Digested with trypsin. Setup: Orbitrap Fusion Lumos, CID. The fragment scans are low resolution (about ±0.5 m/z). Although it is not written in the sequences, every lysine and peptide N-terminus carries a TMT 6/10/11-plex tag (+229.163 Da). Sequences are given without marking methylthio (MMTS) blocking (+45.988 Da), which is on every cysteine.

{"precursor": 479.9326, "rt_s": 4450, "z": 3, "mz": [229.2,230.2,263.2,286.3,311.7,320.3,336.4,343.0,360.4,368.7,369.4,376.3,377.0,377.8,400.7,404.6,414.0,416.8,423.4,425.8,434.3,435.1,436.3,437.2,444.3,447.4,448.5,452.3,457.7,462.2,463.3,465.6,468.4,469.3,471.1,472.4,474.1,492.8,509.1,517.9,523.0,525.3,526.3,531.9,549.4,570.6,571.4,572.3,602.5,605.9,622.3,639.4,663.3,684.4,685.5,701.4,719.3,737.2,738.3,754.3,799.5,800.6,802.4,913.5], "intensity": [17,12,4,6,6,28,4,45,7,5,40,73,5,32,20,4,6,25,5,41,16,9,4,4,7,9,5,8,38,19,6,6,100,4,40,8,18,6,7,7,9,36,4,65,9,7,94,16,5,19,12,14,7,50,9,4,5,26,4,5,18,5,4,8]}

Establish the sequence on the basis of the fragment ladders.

The precursor m/z of 479.9326 at charge 3+ translates to a neutral mass of 1436.776 Da.

y ladder from the C-terminus, baseline water + proton = 19.018:
y1 376.3: +357.3 = K(+229.16)
y2 525.3: +149.0 = C(+45.99)
y3 639.4: +114.1 = N
Delta (MH+ - last y): 798.4 = an unresolved gap

b ladder as read from the N-terminus, with a proton (1.007) as the base:
b2 472.4: +471.4 = possibly E + L/I, or N + Q, after taking off the terminal +229.16
b3 571.4: +99.0 = V
b4 684.4: +113.0 = L/I
b5 799.5: +115.1 = D
b6 913.5: +114.0 = N
How far from the last b ion to MH+ minus water? 506.3 = possibly C(+45.99) + K(+229.16)

Partial sequence: [471.4 Da]VLDNCK. Read L as L or I.

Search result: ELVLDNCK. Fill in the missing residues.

The gap of 471.4 is [+229.1629]-EL, calculated 471.290.
The whole peptide comes to 1436.777 Da, against 1436.776 measured.

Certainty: 99%
Ions assigned: y(2)²⁺ 263.2, y(3)²⁺ 320.3, b(4)²⁺ 343.0, y(1) 376.3, y(4)²⁺ 377.8, b(5)²⁺ 400.7, y(5)²⁺ 434.3, a(2) 444.3, b(6)²⁺ 457.7, b(2) 472.4, p-H2O³⁺ 474.1, b(7)-H2O²⁺ 523.0, y(2) 525.3, y(2) isotope 526.3, b(7)²⁺ 531.9, b(3) 571.4, b(3) isotope 572.3, y(3)-NH3 622.3, y(3) 639.4, b(4) 684.4, b(4) isotope 685.5, b(5) 799.5, b(5) isotope 800.6, b(6) 913.5